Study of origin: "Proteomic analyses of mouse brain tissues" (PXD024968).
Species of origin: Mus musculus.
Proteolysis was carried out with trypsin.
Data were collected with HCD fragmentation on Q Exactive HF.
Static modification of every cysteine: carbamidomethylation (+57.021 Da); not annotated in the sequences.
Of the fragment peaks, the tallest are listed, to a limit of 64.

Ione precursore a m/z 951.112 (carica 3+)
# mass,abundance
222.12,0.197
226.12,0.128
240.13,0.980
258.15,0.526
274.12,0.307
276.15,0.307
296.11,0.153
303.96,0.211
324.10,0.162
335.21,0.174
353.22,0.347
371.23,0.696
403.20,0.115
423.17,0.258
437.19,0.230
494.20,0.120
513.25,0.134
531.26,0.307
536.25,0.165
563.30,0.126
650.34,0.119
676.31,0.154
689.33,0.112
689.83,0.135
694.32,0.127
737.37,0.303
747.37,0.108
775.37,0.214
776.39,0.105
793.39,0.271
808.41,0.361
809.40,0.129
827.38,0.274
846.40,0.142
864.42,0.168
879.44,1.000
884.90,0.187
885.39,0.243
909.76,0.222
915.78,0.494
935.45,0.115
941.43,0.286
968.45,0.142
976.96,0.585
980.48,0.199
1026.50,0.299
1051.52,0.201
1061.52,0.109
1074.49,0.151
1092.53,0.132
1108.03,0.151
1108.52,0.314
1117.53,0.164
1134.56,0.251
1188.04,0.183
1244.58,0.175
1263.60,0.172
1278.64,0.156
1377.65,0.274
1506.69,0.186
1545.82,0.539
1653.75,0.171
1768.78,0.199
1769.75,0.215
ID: unknown